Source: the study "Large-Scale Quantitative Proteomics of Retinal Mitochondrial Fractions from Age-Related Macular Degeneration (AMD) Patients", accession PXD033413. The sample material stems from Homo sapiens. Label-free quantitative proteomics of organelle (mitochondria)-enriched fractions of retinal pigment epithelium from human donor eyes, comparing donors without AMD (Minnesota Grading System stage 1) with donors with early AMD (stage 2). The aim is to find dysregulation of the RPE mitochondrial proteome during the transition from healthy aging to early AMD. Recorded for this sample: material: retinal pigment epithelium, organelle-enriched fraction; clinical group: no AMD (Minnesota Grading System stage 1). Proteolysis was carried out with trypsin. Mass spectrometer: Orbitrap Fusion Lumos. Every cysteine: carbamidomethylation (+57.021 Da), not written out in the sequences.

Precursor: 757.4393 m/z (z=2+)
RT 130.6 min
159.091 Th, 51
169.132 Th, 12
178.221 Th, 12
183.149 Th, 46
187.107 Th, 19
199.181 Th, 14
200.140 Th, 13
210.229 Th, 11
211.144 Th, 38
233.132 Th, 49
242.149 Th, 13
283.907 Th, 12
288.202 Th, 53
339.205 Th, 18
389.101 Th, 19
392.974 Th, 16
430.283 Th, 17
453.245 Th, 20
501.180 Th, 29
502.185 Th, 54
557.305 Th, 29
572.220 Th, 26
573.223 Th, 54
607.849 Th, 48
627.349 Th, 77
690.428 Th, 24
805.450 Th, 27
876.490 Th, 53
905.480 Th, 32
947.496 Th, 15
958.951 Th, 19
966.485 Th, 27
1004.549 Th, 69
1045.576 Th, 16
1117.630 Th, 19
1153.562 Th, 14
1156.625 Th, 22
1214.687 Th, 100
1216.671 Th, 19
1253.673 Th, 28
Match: VSIPLQADFIGVVR
P(correct): 99%
Calculated mass: 1512.8664 Da; Intensity explained: 31%; Taxon: Homo sapiens
Annotated peaks:
159.091 Th, 51 "n/a"
169.132 Th, 12 "n/a"
178.221 Th, 12 "n/a"
183.149 Th, 46 "n/a"
187.107 Th, 19 "b2"
199.181 Th, 14 "n/a"
200.140 Th, 13 "n/a"
210.229 Th, 11 "n/a"
211.144 Th, 38 "n/a"
233.132 Th, 49 "n/a"
242.149 Th, 13 "n/a"
283.907 Th, 12 "n/a"
288.202 Th, 53 "n/a"
339.205 Th, 18 "internal PLQ"
389.101 Th, 19 "n/a"
392.974 Th, 16 "n/a"
430.283 Th, 17 "n/a"
453.245 Th, 20 "n/a"
501.180 Th, 29 "n/a"
502.185 Th, 54 "n/a"
557.305 Th, 29 "n/a"
572.220 Th, 26 "n/a"
573.223 Th, 54 "n/a"
607.849 Th, 48 "y11++"
627.349 Th, 77 "n/a"
690.428 Th, 24 "y6"
805.450 Th, 27 "y7"
876.490 Th, 53 "y8"
905.480 Th, 32 "n/a"
947.496 Th, 15 "n/a"
958.951 Th, 19 "n/a"
966.485 Th, 27 "n/a"
1004.549 Th, 69 "y9"
1045.576 Th, 16 "n/a"
1117.630 Th, 19 "y10"
1153.562 Th, 14 "n/a"
1156.625 Th, 22 "n/a"
1214.687 Th, 100 "y11"
1216.671 Th, 19 "n/a"
1253.673 Th, 28 "n/a"